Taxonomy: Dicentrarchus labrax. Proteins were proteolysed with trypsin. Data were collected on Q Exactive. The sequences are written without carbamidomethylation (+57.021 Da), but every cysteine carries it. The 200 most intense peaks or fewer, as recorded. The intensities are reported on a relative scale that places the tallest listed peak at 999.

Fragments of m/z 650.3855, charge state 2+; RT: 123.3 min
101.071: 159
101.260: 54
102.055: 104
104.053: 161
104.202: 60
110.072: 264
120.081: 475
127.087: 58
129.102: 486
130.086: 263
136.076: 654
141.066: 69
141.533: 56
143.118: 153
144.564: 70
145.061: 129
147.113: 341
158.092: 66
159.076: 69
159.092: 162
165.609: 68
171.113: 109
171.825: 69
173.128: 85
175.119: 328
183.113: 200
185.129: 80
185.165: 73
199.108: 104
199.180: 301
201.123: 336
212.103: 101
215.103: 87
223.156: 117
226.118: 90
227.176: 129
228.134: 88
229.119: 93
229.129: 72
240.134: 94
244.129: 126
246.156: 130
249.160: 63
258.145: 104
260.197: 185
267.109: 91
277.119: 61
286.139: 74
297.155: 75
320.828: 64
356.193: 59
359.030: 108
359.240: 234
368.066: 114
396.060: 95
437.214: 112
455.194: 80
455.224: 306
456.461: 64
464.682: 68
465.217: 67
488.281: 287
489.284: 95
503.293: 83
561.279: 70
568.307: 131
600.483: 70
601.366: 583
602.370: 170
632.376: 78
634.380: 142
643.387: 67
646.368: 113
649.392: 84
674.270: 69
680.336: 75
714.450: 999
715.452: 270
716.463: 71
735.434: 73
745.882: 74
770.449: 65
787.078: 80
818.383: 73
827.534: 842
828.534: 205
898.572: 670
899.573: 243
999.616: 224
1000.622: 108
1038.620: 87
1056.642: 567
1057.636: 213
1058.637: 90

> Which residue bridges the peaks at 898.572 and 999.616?
With a residue mass of 101.048, threonine (T) matches the gap of 101.044.

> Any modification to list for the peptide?
None to report.

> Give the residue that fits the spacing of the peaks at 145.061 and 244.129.
A residue mass of 99.068, that of valine (V), matches the observed gap of 99.068.

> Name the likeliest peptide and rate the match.
#1 SGVGTAILLELAR (confident)

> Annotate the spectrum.
102.06 E immonium; 141.07 int GT-H2O; 145.06 b2; 158.09 y1-NH3; 159.08 int GT; 175.12 y1; 185.13 int AI; 199.18 int IL-CO; 226.12 b3-H2O; 227.18 int IL; 229.13 y2-NH3; 240.13 int VGT-H2O; 244.13 b3; 246.16 y2; 258.15 int VGT; 359.24 y3; 455.22 b6-H2O; 488.28 y4; 489.28 y4+i; 568.31 b7-H2O; 601.37 y5; 602.37 y5+i; 714.45 y6; 715.45 y6+i; 827.53 y7; 828.53 y7+i; 898.57 y8; 899.57 y8+i; 999.62 y9; 1000.62 y9+i; 1056.64 y10; 1057.64 y10+i; 1058.64 y10+2i

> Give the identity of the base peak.
The ion y6 gives the peak at m/z 714.450; it corresponds to the last 6 residues (LLELAR), charge 1+.

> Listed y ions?
y1, y2, y3, y4, y5, y6, y7, y8, y9 and y10.